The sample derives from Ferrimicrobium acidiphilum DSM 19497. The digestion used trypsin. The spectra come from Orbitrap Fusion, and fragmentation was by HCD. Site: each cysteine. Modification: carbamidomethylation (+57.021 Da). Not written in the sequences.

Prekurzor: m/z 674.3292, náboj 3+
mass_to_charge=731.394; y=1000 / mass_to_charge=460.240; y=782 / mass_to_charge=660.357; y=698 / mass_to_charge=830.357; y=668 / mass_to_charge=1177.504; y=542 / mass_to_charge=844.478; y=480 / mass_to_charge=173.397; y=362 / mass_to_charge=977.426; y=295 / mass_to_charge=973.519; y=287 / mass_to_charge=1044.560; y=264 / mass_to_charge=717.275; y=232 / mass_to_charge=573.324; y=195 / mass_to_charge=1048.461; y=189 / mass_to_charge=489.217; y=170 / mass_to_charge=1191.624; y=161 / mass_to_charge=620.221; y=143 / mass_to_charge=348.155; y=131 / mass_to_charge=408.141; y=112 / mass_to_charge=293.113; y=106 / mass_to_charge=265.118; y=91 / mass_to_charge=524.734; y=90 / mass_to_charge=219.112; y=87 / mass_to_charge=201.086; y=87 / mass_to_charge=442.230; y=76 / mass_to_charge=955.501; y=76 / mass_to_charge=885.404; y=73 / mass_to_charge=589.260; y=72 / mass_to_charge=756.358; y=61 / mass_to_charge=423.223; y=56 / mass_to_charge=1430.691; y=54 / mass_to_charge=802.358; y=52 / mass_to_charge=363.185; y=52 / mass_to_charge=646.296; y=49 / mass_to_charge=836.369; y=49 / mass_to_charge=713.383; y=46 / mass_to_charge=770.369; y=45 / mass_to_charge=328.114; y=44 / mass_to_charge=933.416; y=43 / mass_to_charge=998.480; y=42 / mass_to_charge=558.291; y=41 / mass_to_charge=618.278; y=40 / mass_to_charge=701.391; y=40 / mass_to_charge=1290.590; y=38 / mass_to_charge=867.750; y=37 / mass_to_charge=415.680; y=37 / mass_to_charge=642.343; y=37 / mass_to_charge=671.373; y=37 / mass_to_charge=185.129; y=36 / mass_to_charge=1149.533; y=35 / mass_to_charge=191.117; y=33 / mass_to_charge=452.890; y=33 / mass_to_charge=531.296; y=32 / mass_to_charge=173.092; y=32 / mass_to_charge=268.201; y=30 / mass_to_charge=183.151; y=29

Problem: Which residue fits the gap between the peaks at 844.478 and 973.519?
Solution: The spacing of 129.041 matches glutamate (E), whose residue mass is 129.043.

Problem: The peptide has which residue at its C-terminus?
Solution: Lysine [K].

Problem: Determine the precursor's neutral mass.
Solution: The value is 2019.966 Da, the product of (m/z − 1.00728) and 3.

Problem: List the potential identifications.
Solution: {"YEDPDPIFAEIASLPSEK": "confident"}

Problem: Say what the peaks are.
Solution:
- y7, 731.394
- y4, 460.240
- y6, 660.357
- b7, 830.357
- b10, 1177.504
- y8, 844.478
- b8, 977.426
- y9, 973.519
- y10, 1044.560
- b6, 717.275
- y5, 573.324
- b9, 1048.461
- y11, 1191.624
- b5, 620.221
- int. FAE, 348.155
- b3, 408.141
- b2, 293.113
- a2, 265.118
- int. FA, 219.112
- int. AE, 201.086
- y4-H2O, 442.230
- y9-H2O, 955.501
- int. PDPI, 423.223
- a7, 802.358
- y3, 363.185
- y7-H2O, 713.383
- int. DPD, 328.114
- int. PIFAE, 558.291
- y13 2+, 701.391
- b11, 1290.590
- y6-H2O, 642.343
- int. PIFAEI, 671.373
- int. IA, 185.129
- int. FA-CO, 191.117
- y3-H2O 2+, 173.092